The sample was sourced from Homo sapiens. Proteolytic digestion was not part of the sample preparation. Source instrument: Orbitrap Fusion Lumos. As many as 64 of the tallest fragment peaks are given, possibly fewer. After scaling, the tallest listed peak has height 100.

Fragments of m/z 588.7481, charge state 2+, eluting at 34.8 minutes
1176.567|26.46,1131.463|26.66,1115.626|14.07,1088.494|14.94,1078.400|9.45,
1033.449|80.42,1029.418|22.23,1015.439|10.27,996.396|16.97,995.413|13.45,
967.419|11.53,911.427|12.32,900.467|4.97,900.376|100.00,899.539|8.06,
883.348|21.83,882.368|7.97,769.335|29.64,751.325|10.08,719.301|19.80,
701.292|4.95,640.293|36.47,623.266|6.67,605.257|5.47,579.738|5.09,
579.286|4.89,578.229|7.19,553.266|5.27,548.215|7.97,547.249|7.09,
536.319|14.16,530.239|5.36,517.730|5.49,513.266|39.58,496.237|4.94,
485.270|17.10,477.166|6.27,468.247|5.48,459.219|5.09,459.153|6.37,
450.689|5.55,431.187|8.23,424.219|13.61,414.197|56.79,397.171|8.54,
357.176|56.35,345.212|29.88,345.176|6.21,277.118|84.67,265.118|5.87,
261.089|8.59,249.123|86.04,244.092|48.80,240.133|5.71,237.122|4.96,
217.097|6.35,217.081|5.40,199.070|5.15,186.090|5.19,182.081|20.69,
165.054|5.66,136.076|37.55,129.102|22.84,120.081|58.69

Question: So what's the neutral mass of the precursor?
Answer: The value is 1175.482 Da, the product of (m/z − 1.00728) and 2.

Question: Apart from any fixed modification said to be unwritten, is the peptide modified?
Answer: No.

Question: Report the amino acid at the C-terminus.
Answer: Tyrosine, written Y.

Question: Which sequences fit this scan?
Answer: FEMESEKNY
Est. probability: 99%
Other possibilities: none found

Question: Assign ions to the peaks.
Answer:
182.081: y1
424.219: y3
553.266: y4
640.293: y5
769.335: y6
900.376: y7
450.689: y7++
1029.418: y8
277.118: b2
995.413: b8
623.266: y5-NH3
751.325: y6-H2O
882.368: y7-H2O
883.348: y7-NH3
249.123: a2
967.419: a8
579.738: p-H2O++
199.070: int. ES-H2O
217.081: int. ES
261.089: int. EM
345.176: int. SEK
459.219: int. SEKN
477.166: int. EMES
120.081: imm F
136.076: imm Y

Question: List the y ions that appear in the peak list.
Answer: y1, y3, y4, y5, y6, y7 and y8.